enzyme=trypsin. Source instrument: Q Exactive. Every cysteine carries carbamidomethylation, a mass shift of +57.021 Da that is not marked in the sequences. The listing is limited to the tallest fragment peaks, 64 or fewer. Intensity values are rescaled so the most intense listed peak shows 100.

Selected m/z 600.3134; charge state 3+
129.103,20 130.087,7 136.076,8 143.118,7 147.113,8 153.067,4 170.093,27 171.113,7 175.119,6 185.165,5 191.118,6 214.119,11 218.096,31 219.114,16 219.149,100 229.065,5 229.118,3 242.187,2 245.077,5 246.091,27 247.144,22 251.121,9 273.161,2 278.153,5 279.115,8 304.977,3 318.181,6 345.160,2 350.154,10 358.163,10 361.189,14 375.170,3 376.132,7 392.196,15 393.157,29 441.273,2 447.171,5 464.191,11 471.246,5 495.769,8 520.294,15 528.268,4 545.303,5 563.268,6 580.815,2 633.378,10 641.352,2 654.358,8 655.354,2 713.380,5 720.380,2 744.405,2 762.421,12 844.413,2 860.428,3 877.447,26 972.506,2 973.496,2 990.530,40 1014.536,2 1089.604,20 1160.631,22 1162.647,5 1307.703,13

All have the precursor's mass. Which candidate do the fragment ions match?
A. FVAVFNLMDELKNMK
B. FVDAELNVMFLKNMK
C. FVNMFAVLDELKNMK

(C)

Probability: 0.99
Fragment matches: 129.103 is y1-H2O | 130.087 is y1-NH3 | 143.118 is internal AV-CO | 147.113 is y1 | 171.113 is internal AV | 191.118 is internal FA-CO | 214.119 is internal VN | 218.096 is internal NM-CO | 219.114 is internal FA | 219.149 is a2 | 229.118 is internal LD | 242.187 is internal LK | 245.077 is internal DE | 246.091 is internal NM | 247.144 is b2 | 251.121 is internal MF-CO | 278.153 is y2 | 279.115 is internal MF | 318.181 is internal FAV | 345.160 is internal VNM | 350.154 is internal MFA | 358.163 is internal LDE | 361.189 is b3 | 375.170 is y3-NH3 | 392.196 is y3 | 393.157 is internal NMF | 471.246 is internal LDEL | 495.769 is y8++ | 520.294 is y4 | 545.303 is y9++ | 580.815 is y10++ | 633.378 is y5 | 654.358 is y11++ | 744.405 is y6-H2O | 762.421 is y6 | 860.428 is y7-NH3 | 877.447 is y7 | 973.496 is y8-NH3 | 990.530 is y8 | 1089.604 is y9 | 1160.631 is y10 | 1307.703 is y11